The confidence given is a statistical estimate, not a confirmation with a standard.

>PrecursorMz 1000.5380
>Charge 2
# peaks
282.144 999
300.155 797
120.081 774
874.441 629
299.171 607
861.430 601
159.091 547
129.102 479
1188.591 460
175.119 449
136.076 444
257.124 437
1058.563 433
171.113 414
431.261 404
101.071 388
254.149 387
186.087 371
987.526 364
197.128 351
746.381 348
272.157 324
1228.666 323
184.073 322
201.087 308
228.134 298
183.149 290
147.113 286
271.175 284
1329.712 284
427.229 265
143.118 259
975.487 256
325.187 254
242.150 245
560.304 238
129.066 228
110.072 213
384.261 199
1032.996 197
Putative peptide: IGIGAQMTGLALGAWENAVK - 0.99
Mods: none | Formula: C89H146N24O26S | Theoretical neutral mass: 1999.0561 Da | Matched intensity: 44% | Protein's organism: Neurospora crassa | Neutral mass: 1999.061 Da | Order not fixed by the main ion series: I1-G2, I3-M7, G9-L10, G13-A14, N17-V19
Fragment annotation: y8+ (874.441) | GIGA internal (299.171) | immonium W (159.091) | y1-H2O+ (129.102) | GAQ internal (257.124) | y10+ (1058.563) | b2+ (171.113) | y4+ (431.261) | immonium Q (101.071) | y9+ (987.526) | y6+ (746.381) | y12+ (1228.666) | GIG internal (228.134) | y1+ (147.113) | y13+ (1329.712) | a2+ (143.118) | IGA internal (242.150) | y5+ (560.304)

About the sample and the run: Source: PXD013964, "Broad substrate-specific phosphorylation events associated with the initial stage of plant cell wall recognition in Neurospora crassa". This one is from Neurospora crassa. Sample conditions: strain: FGSC 2489; genotype: wild type; medium: Vogel's salts, pre-grown on 2% sucrose; treatment: glucomannodextrins; dose: 2 mM; time: 2 minute. Proteins were proteolysed with trypsin. The instrument was Q Exactive.